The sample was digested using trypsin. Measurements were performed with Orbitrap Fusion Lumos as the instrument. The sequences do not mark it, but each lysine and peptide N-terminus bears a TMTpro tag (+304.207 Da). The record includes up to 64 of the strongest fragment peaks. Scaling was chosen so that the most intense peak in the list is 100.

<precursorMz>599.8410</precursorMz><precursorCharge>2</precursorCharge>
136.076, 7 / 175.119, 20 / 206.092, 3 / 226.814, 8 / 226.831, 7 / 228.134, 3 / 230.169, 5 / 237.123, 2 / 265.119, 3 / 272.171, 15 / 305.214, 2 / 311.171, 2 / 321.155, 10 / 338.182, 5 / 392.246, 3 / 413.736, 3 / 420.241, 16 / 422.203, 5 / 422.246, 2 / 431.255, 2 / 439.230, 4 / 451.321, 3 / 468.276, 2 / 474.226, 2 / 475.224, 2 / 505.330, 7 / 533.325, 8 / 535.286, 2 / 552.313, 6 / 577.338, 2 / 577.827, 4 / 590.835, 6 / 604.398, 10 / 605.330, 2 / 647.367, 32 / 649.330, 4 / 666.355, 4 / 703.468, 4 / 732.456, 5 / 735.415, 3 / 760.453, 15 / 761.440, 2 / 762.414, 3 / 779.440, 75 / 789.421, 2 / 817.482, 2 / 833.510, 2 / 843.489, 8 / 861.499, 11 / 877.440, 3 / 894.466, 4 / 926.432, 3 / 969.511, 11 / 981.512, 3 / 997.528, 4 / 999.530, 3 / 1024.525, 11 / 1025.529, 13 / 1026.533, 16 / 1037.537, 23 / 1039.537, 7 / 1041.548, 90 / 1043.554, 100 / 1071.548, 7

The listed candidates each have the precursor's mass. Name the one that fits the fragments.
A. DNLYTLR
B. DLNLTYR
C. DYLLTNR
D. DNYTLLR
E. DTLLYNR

Pick B, DLNLTYR. Matched b and y ions: 5 for A, 11 for B, 3 for C, 3 for D and 3 for E.

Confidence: 0.99
Peak annotations: y6 779.440; b3 647.367; y1 175.119; b1 420.241; b4 760.453; b5 861.499; y2-NH3 321.155; b5-H2O 843.489; b2 533.325; imm(Y) 136.076; a2 505.330; precursor-H2O^2+ 590.835; y4 552.313; y2 338.182; y3-NH3 422.203; a4 732.456; y5-NH3 649.330; y3 439.230; y5 666.355; a1 392.246; y6-NH3 762.414; intact tag 305.214; y4-NH3 535.286; a5 833.510